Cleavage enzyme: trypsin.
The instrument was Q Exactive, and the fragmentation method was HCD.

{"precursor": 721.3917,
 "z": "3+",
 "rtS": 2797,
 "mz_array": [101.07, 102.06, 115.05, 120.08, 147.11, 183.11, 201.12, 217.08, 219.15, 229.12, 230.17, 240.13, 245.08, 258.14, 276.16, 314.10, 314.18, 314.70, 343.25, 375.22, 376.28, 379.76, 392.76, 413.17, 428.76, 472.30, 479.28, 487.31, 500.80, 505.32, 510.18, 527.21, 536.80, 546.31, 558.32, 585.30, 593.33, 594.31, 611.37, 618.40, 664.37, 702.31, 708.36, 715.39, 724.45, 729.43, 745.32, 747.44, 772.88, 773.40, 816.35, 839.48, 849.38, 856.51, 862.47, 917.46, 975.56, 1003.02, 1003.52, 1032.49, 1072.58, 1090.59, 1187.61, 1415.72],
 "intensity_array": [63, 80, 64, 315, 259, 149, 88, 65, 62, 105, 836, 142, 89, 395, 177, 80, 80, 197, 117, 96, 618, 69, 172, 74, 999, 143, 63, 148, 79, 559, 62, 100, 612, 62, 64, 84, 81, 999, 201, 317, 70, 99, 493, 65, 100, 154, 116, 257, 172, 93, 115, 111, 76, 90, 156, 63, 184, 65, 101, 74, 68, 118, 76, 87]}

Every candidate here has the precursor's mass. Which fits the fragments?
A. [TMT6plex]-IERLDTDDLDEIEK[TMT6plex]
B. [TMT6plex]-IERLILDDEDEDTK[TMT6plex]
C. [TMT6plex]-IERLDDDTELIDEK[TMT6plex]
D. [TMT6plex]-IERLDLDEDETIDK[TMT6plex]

Answer: A
The counts of b and y ions that match are 20 for A, 4 for B, 11 for C and 6 for D.

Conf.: secure, 99%
Matched peaks: b5 2+ 428.76 | b8 2+ 594.31 | cleaved tag 230.17 | y1 376.28 | b7 2+ 536.80 | y2 505.32 | b10 2+ 708.36 | y3 618.40 | y4 747.44 | b3-NH3 611.37 | b3 2+ 314.70 | y6 975.56 | b11 2+ 772.88 | y5 862.47 | y4-H2O 729.43 | y2-H2O 487.31 | b2 472.30 | y7 1090.59 | b1 343.25 | b5-NH3 839.48 | LD internal 229.12 | b4-NH3 724.45 | b5 856.51 | DE internal 245.08 | LD-CO internal 201.12 | b10 1415.72 | b8-H2O 2+ 585.30 | imm(E) 102.06 | b8 1187.61 | b7 1072.58 | parent-H2O 3+ 715.39 | DT internal 217.08 | b6 2+ 479.28